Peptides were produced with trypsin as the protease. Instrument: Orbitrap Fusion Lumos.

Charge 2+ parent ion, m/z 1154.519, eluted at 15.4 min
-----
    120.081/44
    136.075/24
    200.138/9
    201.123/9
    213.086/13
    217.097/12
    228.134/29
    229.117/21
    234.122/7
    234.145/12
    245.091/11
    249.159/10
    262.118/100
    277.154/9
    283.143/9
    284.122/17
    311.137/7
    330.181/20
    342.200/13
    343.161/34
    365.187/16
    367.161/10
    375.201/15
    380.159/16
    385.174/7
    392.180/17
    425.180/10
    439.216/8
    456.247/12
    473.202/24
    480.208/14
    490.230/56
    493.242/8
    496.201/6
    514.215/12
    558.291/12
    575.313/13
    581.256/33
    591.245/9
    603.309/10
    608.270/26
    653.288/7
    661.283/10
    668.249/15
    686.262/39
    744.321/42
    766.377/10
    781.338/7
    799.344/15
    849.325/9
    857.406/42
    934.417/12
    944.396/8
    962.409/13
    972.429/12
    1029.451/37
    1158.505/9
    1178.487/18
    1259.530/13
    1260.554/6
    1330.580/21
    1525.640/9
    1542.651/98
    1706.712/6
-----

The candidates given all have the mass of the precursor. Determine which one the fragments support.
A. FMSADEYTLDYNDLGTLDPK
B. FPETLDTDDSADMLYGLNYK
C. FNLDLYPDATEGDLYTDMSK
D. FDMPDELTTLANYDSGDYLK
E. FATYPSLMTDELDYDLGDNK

FNLDLYPDATEGDLYTDMSK, labeled C.

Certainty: 99%
Assignments: 262.118 b2, 1542.651 y14, 490.230 b4, 120.081 immonium F, 857.406 y7, 744.321 y6, 1029.451 y9, 343.161 int NLD, 581.256 y5, 228.134 int NL, 136.075 immonium Y, 473.202 b4-17, 1330.580 y12, 229.117 int LD, 284.122 int PDA, 392.180 int DLY, 365.187 y3, 375.201 b3, 480.208 y4, 213.086 int PD, 1259.530 y11, 342.200 int LDL, 575.313 a5, 972.429 y8, 456.247 int NLDL, 234.145 y2, 514.215 int PDATE, 245.091 b2-17, 766.377 b6, 603.309 b5, 249.159 int LY-28, 200.138 int NL-28, 201.123 int LD-28, 1158.505 y10, 277.154 int LY, 1525.640 y14-17, 234.122 a2